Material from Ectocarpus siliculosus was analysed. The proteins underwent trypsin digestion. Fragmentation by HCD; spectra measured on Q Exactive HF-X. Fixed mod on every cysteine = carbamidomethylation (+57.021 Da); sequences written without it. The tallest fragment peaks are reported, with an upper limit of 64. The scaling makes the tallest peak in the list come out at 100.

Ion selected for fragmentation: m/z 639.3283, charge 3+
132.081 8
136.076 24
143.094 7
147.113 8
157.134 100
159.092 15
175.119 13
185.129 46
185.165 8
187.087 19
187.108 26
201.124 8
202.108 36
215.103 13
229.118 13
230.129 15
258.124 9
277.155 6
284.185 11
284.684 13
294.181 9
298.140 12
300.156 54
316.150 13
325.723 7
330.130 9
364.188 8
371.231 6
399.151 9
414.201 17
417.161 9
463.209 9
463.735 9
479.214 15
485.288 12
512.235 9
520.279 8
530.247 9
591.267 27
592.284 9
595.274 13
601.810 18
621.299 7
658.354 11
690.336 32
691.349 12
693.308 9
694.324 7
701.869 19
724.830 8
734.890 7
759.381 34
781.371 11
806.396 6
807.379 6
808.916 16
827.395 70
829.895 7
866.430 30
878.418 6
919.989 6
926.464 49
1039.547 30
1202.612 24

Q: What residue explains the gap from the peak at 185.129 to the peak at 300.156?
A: For a gap of 115.027, the match is aspartate (D), with residue mass 115.027.

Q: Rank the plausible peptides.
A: ALDVDSLYIVHVQCNR(me), secure, 99%

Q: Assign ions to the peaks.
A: 136.076 (imm(Y)); 157.134 (a2); 185.129 (b2); 187.108 (internal DV-CO); 201.124 (internal SL); 215.103 (internal DV); 229.118 (internal LD); 277.155 (internal LY); 298.140 (internal DSL-H2O); 300.156 (b3); 316.150 (internal DSL); 330.130 (internal DVD); 364.188 (internal SLY); 414.201 (y6^2+); 417.161 (internal DVDS); 463.209 (y3); 463.735 (y7^2+); 479.214 (internal DSLY); 520.279 (y8^2+); 591.267 (y4); 601.810 (y9^2+); 658.354 (y10^2+); 690.336 (y5); 701.869 (y11^2+); 759.381 (y12^2+); 808.916 (y13^2+); 827.395 (y6); 866.430 (y14^2+); 926.464 (y7); 1039.547 (y8); 1202.612 (y9)

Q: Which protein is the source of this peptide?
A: 60S ribosomal protein L17 (Esi_0263_0041, D7FU31), residues 130 to 145.

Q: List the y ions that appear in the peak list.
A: y3, y4, y5, y6, y7, y8, y9, y10, y11, y12, y13 and y14.

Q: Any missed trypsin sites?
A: Missed cleavages: none.

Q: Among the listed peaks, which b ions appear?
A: b2 and b3.